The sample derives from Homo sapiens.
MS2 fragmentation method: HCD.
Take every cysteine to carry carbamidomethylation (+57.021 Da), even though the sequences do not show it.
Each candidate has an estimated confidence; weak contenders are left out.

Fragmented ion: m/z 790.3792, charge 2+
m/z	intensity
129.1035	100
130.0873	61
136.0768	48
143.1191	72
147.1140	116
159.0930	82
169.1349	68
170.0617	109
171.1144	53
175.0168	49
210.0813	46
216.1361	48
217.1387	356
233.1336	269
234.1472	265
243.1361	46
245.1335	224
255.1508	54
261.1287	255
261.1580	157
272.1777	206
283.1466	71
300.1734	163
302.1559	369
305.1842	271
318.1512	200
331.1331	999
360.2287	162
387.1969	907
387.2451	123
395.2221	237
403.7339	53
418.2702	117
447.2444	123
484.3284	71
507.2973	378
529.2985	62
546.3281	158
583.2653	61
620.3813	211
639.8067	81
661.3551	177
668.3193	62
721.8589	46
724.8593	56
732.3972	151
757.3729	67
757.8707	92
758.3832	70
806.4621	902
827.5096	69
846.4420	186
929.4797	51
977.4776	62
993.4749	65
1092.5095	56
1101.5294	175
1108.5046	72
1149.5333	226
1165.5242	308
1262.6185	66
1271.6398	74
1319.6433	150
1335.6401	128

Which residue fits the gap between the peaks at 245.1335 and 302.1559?
Observed difference: 57.0224. Matching residue: glycine (G). Residue mass: 57.0215.

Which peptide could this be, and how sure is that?
MLGLGDM[Oxidation]NADQLASK, probable, 85%

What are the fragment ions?
mz,ion
129.1035,y1-H2O+
130.0873,y1-NH3+
147.1140,y1+
216.1361,y2-H2O+
217.1387,a2+
234.1472,y2+
245.1335,b2+
302.1559,b3+
305.1842,y3+
418.2702,y4+
529.2985,y5-NH3+
546.3281,y5+
583.2653,y11++
639.8067,y12++
661.3551,y6+
668.3193,y13++
724.8593,y14++
732.3972,y7+
758.3832,precursor-CH4SO++
846.4420,y8+
929.4797,y9-CH4SO+
993.4749,y9+
1101.5294,y11-CH4SO+
1108.5046,y10+
1165.5242,y11+
1271.6398,y13-CH4SO+
1335.6401,y13+

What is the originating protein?
ATPase GET3 (GET3, O43681), residues 207 to 221.